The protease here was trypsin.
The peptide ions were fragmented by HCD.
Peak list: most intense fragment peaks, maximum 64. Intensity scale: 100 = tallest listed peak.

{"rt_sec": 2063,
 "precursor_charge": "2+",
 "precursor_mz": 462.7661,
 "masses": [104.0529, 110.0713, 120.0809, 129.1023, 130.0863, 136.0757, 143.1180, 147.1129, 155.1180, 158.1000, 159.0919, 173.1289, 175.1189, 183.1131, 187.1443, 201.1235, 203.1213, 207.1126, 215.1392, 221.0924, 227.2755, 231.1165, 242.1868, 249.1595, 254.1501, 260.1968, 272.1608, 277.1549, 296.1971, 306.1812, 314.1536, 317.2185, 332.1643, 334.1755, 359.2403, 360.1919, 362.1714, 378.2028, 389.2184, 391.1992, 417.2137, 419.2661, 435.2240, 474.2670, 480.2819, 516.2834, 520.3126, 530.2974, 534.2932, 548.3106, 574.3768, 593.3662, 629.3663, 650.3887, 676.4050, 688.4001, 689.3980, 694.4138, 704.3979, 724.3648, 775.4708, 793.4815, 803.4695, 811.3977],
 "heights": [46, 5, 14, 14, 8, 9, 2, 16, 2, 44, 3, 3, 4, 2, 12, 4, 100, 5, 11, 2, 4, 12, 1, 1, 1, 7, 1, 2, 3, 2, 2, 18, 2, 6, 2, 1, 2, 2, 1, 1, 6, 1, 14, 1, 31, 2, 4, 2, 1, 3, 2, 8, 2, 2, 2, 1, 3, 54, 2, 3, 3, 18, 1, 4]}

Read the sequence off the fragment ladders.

The precursor m/z of 462.7661 at charge 2+ translates to a neutral mass of 923.518 Da.

y series read C-terminus first; origin at water plus a proton (19.018):
y1 147.1129: +128.0951 = K
y2 260.1968: +113.0839 = L/I
y3 317.2185: +57.0217 = G
y4 480.2819: +163.0634 = Y
y5 593.3662: +113.0843 = L/I
y6 694.4138: +101.0476 = T
y7 793.4815: +99.0677 = V
Going from the last y ion to the whole peptide (MH+): 131.04 = M

b series, read from the N-terminus, starting from a proton (1.007):
b2 231.1165: +230.1092 = possibly E + T, or M + V
b3 332.1643: +101.0478 = T

MVTLYGIK is the matched peptide, and its calculated mass is 923.515 Da. Note that the steps do not separate L from I.

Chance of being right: 0.99
Assigned peaks:
| m/z | ion |
|---|---|
| 104.0529 | immonium M |
| 129.1023 | y1-H2O |
| 130.0863 | y1-NH3 |
| 136.0757 | immonium Y |
| 147.1129 | y1 |
| 173.1289 | VT-CO internal |
| 183.1131 | VT-H2O internal |
| 187.1443 | TL-CO internal |
| 201.1235 | VT internal |
| 203.1213 | a2 |
| 215.1392 | TL internal |
| 221.0924 | YG internal |
| 231.1165 | b2 |
| 242.1868 | y2-H2O |
| 249.1595 | LY-CO internal |
| 260.1968 | y2 |
| 277.1549 | LY internal |
| 314.1536 | b3-H2O |
| 317.2185 | y3 |
| 332.1643 | b3 |
| 334.1755 | LYG internal |
| 360.1919 | TLY-H2O internal |
| 378.2028 | TLY internal |
| 435.2240 | TLYG internal |
| 480.2819 | y4 |
| 593.3662 | y5 |
| 676.4050 | y6-H2O |
| 694.4138 | y6 |
| 775.4708 | y7-H2O |
| 793.4815 | y7 |